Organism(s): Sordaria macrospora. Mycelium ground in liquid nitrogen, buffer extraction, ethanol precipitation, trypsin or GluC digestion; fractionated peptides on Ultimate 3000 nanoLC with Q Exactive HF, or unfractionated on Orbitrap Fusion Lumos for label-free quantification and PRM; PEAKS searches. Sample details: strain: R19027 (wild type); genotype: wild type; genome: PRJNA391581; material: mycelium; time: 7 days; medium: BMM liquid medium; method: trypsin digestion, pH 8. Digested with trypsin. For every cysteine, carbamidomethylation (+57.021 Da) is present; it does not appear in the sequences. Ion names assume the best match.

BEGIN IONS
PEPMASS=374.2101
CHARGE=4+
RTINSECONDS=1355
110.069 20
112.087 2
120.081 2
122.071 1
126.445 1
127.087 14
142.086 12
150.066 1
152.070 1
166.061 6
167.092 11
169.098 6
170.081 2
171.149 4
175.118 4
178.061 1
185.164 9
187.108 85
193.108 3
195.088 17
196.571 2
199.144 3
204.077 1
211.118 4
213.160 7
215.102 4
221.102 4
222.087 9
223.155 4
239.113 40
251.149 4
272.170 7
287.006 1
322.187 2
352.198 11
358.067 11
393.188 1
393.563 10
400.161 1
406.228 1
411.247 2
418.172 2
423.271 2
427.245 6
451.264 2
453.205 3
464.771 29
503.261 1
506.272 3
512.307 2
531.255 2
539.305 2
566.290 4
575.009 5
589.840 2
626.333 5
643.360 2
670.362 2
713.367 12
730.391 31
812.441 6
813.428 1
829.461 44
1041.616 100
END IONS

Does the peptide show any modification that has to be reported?
No, nothing to report.

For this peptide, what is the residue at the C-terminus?
R (arginine).

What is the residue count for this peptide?
Residue count: 13.

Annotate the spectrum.
m/z 1041.616: y9
m/z 187.108: a2
m/z 829.461: y7
m/z 239.113: internal-TH
m/z 730.391: y6
m/z 464.771: y8 2+
m/z 110.069: imm(H)
m/z 713.367: y6-NH3
m/z 352.198: internal-THL
m/z 393.563: y10 3+
m/z 185.164: internal-LV-CO
m/z 213.160: internal-LV
m/z 272.170: y2
m/z 812.441: y7-NH3
m/z 427.245: y11 3+
m/z 626.333: y5-NH3
m/z 215.102: b2
m/z 221.102: internal-TH-H2O
m/z 251.149: internal-HL
m/z 175.118: y1
m/z 566.290: b5
m/z 211.118: internal-TH-CO
m/z 171.149: internal-VV-CO
m/z 223.155: internal-HL-CO
m/z 453.205: b4
m/z 199.144: internal-VV
m/z 512.307: y9-H2O 2+
m/z 589.840: y10 2+
m/z 322.187: y5 2+
m/z 411.247: y3-NH3
m/z 539.305: y4-NH3
m/z 112.087: imm(R-NH3)
m/z 451.264: internal-VTHL
m/z 643.360: y5
m/z 406.228: y7-H2O 2+

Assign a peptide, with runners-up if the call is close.
DVTHLVVSSQRPR [very high]

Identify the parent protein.
RNA polymerase II subunit A C-terminal domain phosphatase (SMACR_08633, A0A8S8ZGJ3), residues 525 to 537.

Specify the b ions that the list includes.
b2, b4 and b5.

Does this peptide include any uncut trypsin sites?
It has none.

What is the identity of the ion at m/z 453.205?
The m/z 453.205 peak is b4, meaning the first 4 residues (DVTH), charge 1+.